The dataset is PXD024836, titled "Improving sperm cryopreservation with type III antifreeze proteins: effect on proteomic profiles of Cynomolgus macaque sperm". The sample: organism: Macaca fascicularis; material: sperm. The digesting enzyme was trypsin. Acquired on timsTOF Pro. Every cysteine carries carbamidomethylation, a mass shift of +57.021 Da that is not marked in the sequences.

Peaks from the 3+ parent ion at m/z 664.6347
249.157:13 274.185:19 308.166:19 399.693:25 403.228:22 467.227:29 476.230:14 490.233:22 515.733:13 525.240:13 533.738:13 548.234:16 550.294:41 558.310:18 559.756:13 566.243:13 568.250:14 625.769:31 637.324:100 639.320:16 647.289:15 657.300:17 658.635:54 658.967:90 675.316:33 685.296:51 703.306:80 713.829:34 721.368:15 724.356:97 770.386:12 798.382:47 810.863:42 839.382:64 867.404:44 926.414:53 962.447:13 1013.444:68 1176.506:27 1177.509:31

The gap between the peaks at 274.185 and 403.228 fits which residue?
Taking the difference yields 129.043, in agreement with glutamate (E), residue mass 129.043.

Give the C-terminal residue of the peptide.
Arginine, i.e. R.

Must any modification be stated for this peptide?
No, none to report.

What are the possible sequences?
{"EELGHHIYSSDSSFEVR": "high, 99%"}

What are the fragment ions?
274.185 y2, 403.228 y3, 550.294 y4, 637.324 y5, 724.356 y6, 839.382 y7, 926.414 y8, 1013.444 y9, 1176.506 y10, 713.829 y12^2, 810.863 y14^2, 867.404 y15^2, 703.306 b6, 490.233 b8^2, 685.296 b6-H2O, 798.382 b7-H2O, 399.693 b7-H2O^2, 625.769 b11-H2O^2, 675.316 a6, 658.635 prec-H2O^3, 658.967 prec-NH3^3, 1177.509 y10 M+1